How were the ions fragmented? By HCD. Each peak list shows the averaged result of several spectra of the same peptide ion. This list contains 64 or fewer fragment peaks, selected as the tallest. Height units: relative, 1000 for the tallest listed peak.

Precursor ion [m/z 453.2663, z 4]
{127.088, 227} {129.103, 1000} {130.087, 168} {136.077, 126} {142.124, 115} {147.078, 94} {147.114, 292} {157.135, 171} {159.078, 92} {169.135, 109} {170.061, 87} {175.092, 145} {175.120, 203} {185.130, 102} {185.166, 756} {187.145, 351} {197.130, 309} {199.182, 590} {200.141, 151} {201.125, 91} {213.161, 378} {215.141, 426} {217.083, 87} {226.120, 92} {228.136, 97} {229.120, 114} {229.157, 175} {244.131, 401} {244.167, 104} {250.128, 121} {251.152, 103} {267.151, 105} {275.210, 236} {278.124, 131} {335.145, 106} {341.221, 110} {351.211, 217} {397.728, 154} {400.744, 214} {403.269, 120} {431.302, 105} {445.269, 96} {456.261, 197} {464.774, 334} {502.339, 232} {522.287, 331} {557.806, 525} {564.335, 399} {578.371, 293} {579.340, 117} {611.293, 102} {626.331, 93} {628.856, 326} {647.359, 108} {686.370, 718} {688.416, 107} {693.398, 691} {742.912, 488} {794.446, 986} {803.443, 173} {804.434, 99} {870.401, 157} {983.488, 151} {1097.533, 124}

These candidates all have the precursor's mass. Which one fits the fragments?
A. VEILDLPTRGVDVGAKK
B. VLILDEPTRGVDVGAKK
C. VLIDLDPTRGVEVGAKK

Option: B; peptide: VLILDEPTRGVDVGAKK.

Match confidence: 99%
Annotated peaks: 129.103 (y1-H2O), 130.087 (y1-NH3), 147.114 (y1), 185.166 (a2), 213.161 (b2), 228.136 (int. VGA), 275.210 (y2), 403.269 (y4), 502.339 (y5), 564.335 (y11 2+), 626.331 (int. PTRGVD), 628.856 (y12 2+), 686.370 (y13 2+), 742.912 (y14 2+)